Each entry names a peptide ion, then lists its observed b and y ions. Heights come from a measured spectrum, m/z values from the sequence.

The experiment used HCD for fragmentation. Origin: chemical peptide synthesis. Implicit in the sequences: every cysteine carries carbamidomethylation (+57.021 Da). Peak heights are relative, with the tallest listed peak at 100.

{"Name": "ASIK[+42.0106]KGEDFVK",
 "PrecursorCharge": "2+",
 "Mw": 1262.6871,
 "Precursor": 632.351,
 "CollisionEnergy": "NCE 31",
 "moz": [147.113,159.076,246.181,272.160,393.250,411.721,436.230,442.266,496.774,508.277,509.764,553.316,570.361,596.832,627.382,637.319,694.341,756.425,822.436,871.452,992.541,1018.520,1105.625,1117.589],
 "i": [58,10,24,7,33,2,6,23,60,13,5,50,4,42,5,5,96,8,100,29,66,25,14,15],
 "ion": ["y(1)","b(2)","y(2)","b(3)","y(3)","y(7) 2+","b(8) 2+","b(4)","y(8) 2+","y(4)","b(9) 2+","y(9) 2+","b(5)","y(10) 2+","b(6)","y(5)","y(6)","b(7)","y(7)","b(8)","y(8)","b(9)","y(9)","b(10)"]}

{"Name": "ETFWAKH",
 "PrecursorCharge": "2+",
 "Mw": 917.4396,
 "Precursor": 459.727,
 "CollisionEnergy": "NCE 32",
 "moz": [156.077,231.098,271.148,284.172,344.682,355.209,378.166,395.206,541.288,688.357,789.404],
 "i": [100,9,6,21,18,38,2,8,43,19,3],
 "ion": ["y(1)","b(2)","y(4) 2+","y(2)","y(5) 2+","y(3)","b(3)","y(6) 2+","y(4)","y(5)","y(6)"]}

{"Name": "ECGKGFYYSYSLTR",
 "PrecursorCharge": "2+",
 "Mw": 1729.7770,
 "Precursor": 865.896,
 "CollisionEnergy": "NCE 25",
 "moz": [175.119,276.167,290.081,347.102,389.251,475.197,476.283,532.218,639.346,679.287,692.848,721.359,726.378,801.375,842.350,889.441,1005.413,1052.505,1199.573,1256.595,1384.690,1441.711],
 "i": [14,5,16,5,4,10,10,6,10,13,12,35,28,27,11,36,3,47,23,100,3,14],
 "ion": ["y(1)","y(2)","b(2)","b(3)","y(3)","b(4)","y(4)","b(5)","y(5)","b(6)","y(11) 2+","y(12) 2+","y(6)","y(13) 2+","b(7)","y(7)","b(8)","y(8)","y(9)","y(10)","y(11)","y(12)"]}

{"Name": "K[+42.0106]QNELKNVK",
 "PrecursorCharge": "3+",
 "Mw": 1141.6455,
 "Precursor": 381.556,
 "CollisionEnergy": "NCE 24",
 "moz": [147.113,244.663,246.181,271.632,299.171,301.205,360.224,365.727,392.222,413.214,422.748,449.243,486.777,488.319,498.777,542.257,601.403,655.341,730.446,783.436,897.479],
 "i": [29,4,11,2,36,100,31,4,4,20,79,20,56,58,9,59,22,15,3,7,13],
 "ion": ["y(1)","y(4) 2+","y(2)","b(4) 2+","b(2)","y(5) 2+","y(3)","y(6) 2+","b(6) 2+","b(3)","y(7) 2+","b(7) 2+","y(8) 2+","y(4)","b(8) 2+","b(4)","y(5)","b(5)","y(6)","b(6)","b(7)"]}

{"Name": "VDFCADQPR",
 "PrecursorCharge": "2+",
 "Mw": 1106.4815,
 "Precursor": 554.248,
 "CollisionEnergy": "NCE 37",
 "moz": [175.119,215.103,272.172,400.230,515.257,586.294,746.325,893.393,1008.420],
 "i": [12,36,32,65,32,92,100,56,45],
 "ion": ["y(1)","b(2)","y(2)","y(3)","y(4)","y(5)","y(6)","y(7)","y(8)"]}

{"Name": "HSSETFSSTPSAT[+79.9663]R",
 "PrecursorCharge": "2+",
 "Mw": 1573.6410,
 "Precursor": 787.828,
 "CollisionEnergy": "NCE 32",
 "moz": [175.119,225.098,312.130,441.173,542.221,611.255,886.367,964.401,1134.483,1219.523,1350.557,1437.589],
 "i": [25,100,12,20,10,13,10,11,12,10,23,12],
 "ion": ["y(1)","b(2)","b(3)","b(4)","b(5)","y(5)","y(8)","b(9)","y(10)","b(12)","y(12)","y(13)"]}

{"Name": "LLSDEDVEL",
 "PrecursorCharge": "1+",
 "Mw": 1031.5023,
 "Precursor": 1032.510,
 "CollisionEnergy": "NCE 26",
 "moz": [227.175,261.145,314.207,360.213,429.234,558.277,604.282,673.304,772.372,806.341,901.415,919.425],
 "i": [12,4,8,3,17,30,4,100,89,7,64,3],
 "ion": ["b(2)","y(2)","b(3)","y(3)","b(4)","b(5)","y(5)","b(6)","b(7)","y(7)","b(8)","y(8)"]}

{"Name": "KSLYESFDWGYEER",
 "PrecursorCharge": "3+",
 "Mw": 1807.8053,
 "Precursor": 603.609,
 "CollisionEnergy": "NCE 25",
 "moz": [175.119,298.637,304.162,327.148,329.218,420.188,433.204,485.729,492.282,578.769,596.267,607.280,621.324,653.289,708.356,839.368,855.425,954.395,970.452,1156.531,1213.552],
 "i": [4,9,7,3,3,15,26,4,7,4,36,6,12,100,14,25,13,13,61,3,9],
 "ion": ["y(1)","y(4) 2+","y(2)","y(5) 2+","b(3)","y(6) 2+","y(3)","b(8) 2+","b(4)","b(9) 2+","y(4)","b(10) 2+","b(5)","y(5)","b(6)","y(6)","b(7)","y(7)","b(8)","b(9)","b(10)"]}

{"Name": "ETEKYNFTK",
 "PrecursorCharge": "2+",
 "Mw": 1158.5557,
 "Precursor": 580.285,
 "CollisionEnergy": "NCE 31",
 "moz": [147.113,231.098,248.160,360.140,395.229,400.719,465.240,488.235,509.272,515.764,651.298,672.335,765.341,800.430,912.410,929.473,1013.457,1030.520],
 "i": [73,24,65,3,27,24,15,3,39,49,9,100,17,62,17,59,9,8],
 "ion": ["y(1)","b(2)","y(2)","b(3)","y(3)","y(6) 2+","y(7) 2+","b(4)","y(4)","y(8) 2+","b(5)","y(5)","b(6)","y(6)","b(7)","y(7)","b(8)","y(8)"]}

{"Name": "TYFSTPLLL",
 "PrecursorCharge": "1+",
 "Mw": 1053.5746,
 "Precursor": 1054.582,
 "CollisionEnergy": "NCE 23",
 "moz": [245.186,265.118,412.187,455.323,499.219,556.370,600.266,643.403,697.319,790.471,810.403,923.487],
 "i": [3,3,5,100,1,8,8,3,2,5,9,25],
 "ion": ["y(2)","b(2)","b(3)","y(4)","b(4)","y(5)","b(5)","y(6)","b(6)","y(7)","b(7)","b(8)"]}

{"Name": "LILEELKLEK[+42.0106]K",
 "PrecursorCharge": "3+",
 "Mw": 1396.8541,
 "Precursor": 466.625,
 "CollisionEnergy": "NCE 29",
 "moz": [147.113,227.175,317.218,344.224,400.766,446.261,465.287,529.808,541.329,559.345,586.350,642.892,687.440,800.524,929.567,1058.609],
 "i": [4,13,10,1,4,4,6,16,1,11,100,22,9,8,11,6],
 "ion": ["y(1)","b(2)","y(2)","y(5) 2+","y(6) 2+","y(3)","y(7) 2+","y(8) 2+","b(9) 2+","y(4)","y(9) 2+","y(10) 2+","y(5)","y(6)","y(7)","y(8)"]}

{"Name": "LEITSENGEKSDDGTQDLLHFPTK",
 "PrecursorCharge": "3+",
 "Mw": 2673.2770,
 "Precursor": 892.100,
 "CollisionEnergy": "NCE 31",
 "moz": [147.113,243.134,248.160,315.174,345.213,356.218,428.258,457.266,492.282,544.298,549.801,628.835,629.341,686.349,742.425,787.383,851.426,855.509,910.395,944.458,970.536,1001.479,1066.000,1092.009,1098.594,1109.517,1160.040,1216.582,1256.663,1281.104,1371.690,1418.628,1486.717,1573.749,1701.844],
 "i": [8,100,6,2,54,8,1,5,31,1,1,2,18,2,9,2,6,9,2,5,9,7,4,2,4,13,20,10,8,3,3,2,2,6,2],
 "ion": ["y(1)","b(2)","y(2)","y(5) 2+","y(3)","b(3)","y(7) 2+","b(4)","y(4)","b(5)","y(9) 2+","y(11) 2+","y(5)","y(12) 2+","y(6)","b(7)","y(15) 2+","y(7)","b(17) 2+","y(17) 2+","y(8)","y(18) 2+","y(19) 2+","b(20) 2+","y(9)","y(20) 2+","y(21) 2+","y(22) 2+","y(11)","y(23) 2+","y(12)","b(13)","y(13)","y(14)","y(15)"]}

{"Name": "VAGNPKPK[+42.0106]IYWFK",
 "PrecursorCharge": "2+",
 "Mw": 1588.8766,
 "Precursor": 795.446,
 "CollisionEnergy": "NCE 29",
 "moz": [147.113,171.113,228.134,294.181,342.177,417.745,474.287,480.261,512.287,555.819,567.325,624.861,643.324,648.859,681.882,710.393,722.393,745.911,756.408,834.483,947.567,1023.566,1110.631,1151.661,1248.714,1296.710,1419.778,1443.778],
 "i": [24,23,10,51,25,3,7,24,9,12,11,50,21,17,11,43,6,33,3,3,22,100,37,7,58,21,7,11],
 "ion": ["y(1)","b(2)","b(3)","y(2)","b(4)","b(8) 2+","b(9) 2+","y(3)","y(7) 2+","b(10) 2+","b(6)","y(9) 2+","y(4)","b(11) 2+","y(10) 2+","y(11) 2+","b(12) 2+","y(12) 2+","y(5)","b(8)","b(9)","y(7)","b(10)","y(8)","y(9)","b(11)","y(11)","b(12)"]}